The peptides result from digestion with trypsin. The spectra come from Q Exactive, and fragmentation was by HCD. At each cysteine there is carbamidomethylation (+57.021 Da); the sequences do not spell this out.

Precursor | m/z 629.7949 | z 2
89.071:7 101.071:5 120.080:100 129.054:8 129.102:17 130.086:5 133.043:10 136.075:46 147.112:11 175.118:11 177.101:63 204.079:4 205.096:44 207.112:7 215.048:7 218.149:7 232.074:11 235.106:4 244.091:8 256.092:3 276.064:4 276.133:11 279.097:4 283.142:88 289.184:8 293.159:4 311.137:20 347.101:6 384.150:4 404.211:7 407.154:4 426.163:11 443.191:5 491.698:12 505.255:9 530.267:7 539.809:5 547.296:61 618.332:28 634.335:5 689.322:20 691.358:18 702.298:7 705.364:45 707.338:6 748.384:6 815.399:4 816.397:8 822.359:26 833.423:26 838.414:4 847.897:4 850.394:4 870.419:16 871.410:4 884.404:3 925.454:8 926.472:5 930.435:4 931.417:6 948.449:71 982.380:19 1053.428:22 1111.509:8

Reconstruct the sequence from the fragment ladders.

The precursor appears at m/z 629.7949 with charge 2+; its neutral mass is 1257.575 Da.

y series, read from the C-terminus, beginning at water plus a proton (19.018):
y1 175.118: +156.100 = R
y? 547.296: +372.178 = a mass that would fit W + W
y? 618.332: +71.036 = A
y? 705.364: +87.032 = S
y? 833.423: +128.059 = Q
y? 948.449: +115.026 = D
y? 1111.509: +163.060 = Y
What remains between the final y ion and the whole peptide (MH+)? 147.07 = F

Take a proton (1.007) as the start and read the b series from the N-terminus:
b2 311.137: +310.130 = possibly F + Y (order not shown)
b3 426.163: +115.026 = D

Reading, N- to C-terminus: FYDQSA<gap 372.178>R (unresolved stretches are given as masses).

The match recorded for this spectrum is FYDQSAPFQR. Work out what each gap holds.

- PFQ: calculated 372.180, observed 372.178
The whole peptide comes to 1257.578 Da, against 1257.575 measured.

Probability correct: 99%
Marked peaks:
immonium Q: 101.071
immonium F: 120.080
immonium Y: 136.075
y1: 175.118
internal DQ: 244.091
internal FQ: 276.133
internal YD: 279.097
a2: 283.142
b2: 311.137
internal YDQ: 407.154
b3: 426.163
y4-NH3: 530.267
y4: 547.296
y5: 618.332
y6: 705.364
y7-NH3: 816.397
y7: 833.423
y8-H2O: 930.435
y8-NH3: 931.417
y8: 948.449
y9: 1111.509